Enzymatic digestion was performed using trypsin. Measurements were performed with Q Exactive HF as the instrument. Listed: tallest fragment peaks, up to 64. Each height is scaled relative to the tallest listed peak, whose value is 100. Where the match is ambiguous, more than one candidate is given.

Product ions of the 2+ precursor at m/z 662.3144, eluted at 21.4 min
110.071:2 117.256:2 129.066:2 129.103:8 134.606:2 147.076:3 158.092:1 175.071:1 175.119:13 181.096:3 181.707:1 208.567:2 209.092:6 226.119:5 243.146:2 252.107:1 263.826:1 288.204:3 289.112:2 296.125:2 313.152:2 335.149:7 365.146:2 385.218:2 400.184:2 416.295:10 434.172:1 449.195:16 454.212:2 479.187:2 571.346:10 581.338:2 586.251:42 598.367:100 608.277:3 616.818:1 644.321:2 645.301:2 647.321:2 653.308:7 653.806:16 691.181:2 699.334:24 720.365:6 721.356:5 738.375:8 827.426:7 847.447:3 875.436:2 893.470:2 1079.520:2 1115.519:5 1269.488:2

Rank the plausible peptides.
  [-17.0265]-QPSSNKLHNC[+57.0215]R 99%

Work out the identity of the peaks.
110.07 [immonium H] | 147.08 [internal SS-CO] | 158.09 [y1-NH3] | 175.07 [internal SS] | 175.12 [y1] | 181.10 [a2] | 209.09 [b2] | 243.15 [internal NK] | 252.11 [internal HN] | 289.11 [internal SSN] | 296.13 [b3] | 313.15 [b6++] | 335.15 [y2] | 365.15 [b4-H2O] | 449.20 [y3] | 479.19 [b5-H2O] | 586.25 [y4] | 653.31 [parent-H2O++] | 653.81 [parent-NH3++] | 699.33 [y5] | 720.37 [b7-H2O] | 721.36 [b7-NH3] | 738.38 [b7] | 827.43 [y6] | 847.45 [a8] | 875.44 [b8]

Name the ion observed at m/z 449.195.
The signal at m/z 449.195 is annotated y3: the last 3 residues (NCR), charge 1+.

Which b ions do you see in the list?
b2, b3, b6, b7 and b8.